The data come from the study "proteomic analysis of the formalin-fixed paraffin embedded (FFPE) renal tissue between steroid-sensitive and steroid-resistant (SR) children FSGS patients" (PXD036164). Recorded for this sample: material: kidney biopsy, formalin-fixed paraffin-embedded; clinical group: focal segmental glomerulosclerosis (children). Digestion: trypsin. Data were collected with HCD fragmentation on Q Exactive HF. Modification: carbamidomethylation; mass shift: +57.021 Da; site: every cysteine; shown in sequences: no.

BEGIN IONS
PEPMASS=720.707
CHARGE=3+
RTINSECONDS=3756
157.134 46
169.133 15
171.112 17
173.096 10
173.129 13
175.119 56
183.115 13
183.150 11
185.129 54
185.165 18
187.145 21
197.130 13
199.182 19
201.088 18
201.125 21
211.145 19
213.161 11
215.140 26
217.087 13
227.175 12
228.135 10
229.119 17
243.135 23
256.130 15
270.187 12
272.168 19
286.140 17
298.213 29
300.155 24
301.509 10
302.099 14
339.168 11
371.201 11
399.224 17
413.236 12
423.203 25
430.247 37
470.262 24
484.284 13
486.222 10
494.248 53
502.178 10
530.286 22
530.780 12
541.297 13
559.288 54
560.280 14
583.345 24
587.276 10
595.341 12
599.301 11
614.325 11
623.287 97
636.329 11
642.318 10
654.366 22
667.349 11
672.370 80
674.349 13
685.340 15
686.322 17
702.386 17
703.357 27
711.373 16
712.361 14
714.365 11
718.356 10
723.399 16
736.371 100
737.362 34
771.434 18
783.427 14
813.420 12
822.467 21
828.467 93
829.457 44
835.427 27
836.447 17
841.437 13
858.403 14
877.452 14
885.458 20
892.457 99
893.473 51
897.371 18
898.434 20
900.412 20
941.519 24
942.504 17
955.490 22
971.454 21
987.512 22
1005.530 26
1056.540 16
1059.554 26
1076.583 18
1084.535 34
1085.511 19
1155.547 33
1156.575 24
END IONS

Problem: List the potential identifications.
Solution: ALLADVAEN[+0.9840]GEALGVLEATM[+15.9949]R
Confidence in the match: good, 95%

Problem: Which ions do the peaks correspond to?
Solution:
a2	157.13
y1	175.12
b2	185.13
internal ADV	286.14
b3	298.21
internal LAD	300.16
internal EN[+0.9840]G	302.10
internal LADV	399.22
y3	423.20
b5	484.28
y4	494.25
y10-NH3++	530.29
y5-CH4SO	559.29
b6	583.35
y5	623.29
y6-CH4SO	672.37
y6-H2O	718.36
y6	736.37
y7-CH4SO	771.43
b8	783.43
y7	835.43
y8	892.46
b9	898.43
b10	955.49
y9-H2O	987.51
y9	1005.53
y10-NH3	1059.55
y10	1076.58
b11	1084.54
b12	1155.55